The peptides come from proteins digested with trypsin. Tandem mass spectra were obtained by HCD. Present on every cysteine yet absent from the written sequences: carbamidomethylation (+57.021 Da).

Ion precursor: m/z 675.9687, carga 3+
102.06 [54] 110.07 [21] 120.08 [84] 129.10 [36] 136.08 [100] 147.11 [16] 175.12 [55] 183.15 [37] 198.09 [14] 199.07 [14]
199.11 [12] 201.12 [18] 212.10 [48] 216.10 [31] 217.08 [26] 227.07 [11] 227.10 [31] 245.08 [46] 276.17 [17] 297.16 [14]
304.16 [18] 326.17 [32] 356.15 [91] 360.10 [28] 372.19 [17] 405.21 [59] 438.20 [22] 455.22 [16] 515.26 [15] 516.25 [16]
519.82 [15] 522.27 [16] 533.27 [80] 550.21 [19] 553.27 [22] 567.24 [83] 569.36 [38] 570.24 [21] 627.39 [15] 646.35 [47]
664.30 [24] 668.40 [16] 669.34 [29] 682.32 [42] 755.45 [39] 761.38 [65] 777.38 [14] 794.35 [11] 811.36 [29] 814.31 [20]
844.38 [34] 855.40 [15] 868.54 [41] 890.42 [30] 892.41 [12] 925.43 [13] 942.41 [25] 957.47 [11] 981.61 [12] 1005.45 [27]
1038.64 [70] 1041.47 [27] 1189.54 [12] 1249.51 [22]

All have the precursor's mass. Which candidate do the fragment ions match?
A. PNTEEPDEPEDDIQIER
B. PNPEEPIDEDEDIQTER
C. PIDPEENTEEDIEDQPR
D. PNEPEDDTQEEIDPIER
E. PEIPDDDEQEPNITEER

Choose B, PNPEEPIDEDEDIQTER. Series b and y, matched ions: 3 for A, 15 for B, 3 for C, 5 for D and 4 for E.

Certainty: near certain
Peaks accounted for:
- 102.06: imm(E)
- 175.12: y1
- 212.10: b2
- 304.16: y2
- 326.17: internal PID
- 356.15: internal PEE
- 360.10: internal DED
- 372.19: y6-H2O^2
- 405.21: y3
- 438.20: b4
- 455.22: internal EPID
- 515.26: y4-H2O
- 533.27: y4
- 550.21: b5-NH3
- 567.24: b5
- 570.24: internal PIDED
- 646.35: y5
- 664.30: b6
- 761.38: y6
- 777.38: b7
- 890.42: y7
- 892.41: b8
- 1005.45: y8
- 1249.51: y10